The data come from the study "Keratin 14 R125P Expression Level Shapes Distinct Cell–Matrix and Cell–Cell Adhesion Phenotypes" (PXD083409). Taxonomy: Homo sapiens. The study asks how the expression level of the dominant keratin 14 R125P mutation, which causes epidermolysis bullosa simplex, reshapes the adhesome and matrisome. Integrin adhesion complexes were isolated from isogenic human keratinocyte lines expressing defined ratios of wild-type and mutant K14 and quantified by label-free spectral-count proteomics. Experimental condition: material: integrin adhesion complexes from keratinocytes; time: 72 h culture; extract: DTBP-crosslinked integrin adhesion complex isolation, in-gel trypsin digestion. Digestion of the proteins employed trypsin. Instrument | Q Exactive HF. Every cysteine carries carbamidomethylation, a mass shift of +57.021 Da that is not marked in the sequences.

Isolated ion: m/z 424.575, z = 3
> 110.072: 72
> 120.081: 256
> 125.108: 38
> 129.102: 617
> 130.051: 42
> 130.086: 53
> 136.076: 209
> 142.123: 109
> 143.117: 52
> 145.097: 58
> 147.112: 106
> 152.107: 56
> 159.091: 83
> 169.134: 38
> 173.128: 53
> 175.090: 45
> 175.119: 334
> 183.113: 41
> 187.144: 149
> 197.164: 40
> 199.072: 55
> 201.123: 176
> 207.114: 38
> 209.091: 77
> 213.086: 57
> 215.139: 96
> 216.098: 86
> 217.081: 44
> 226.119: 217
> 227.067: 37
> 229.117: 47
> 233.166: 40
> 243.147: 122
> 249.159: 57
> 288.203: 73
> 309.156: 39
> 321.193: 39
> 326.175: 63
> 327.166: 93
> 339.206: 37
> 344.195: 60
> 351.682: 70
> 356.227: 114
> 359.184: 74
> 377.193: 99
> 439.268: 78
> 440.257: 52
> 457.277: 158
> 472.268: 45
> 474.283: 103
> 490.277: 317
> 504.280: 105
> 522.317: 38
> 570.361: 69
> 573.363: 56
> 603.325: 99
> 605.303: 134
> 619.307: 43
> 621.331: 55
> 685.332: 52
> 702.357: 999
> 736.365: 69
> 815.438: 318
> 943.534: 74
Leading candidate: LTNKLPDLW[Oxidation]R (90%)
Mods: oxidation on W9 | Matched intensity: 53% | Bond coverage: 8 of 9 | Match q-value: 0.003 | From protein: Laminin subunit alpha-3 (LAMA3, Q16787) | Protein positions: 2342-2351
Identified fragments: 159.091: Imm-W, 175.119: y1, 187.144: a2, 201.123: int DL-CO, 213.086: int PD, 215.139: b2, 216.098: int TN, 229.117: int DL, 243.147: int NK, 344.195: int TNK, 351.682: y5++, 356.227: int NKL, 359.184: y2-H2O, 377.193: y2, 439.268: b4-H2O, 457.277: b4, 472.268: y7++, 490.277: y3, 570.361: b5, 605.303: y4, 685.332: y5-NH3, 702.357: y5, 815.438: y6, 943.534: y7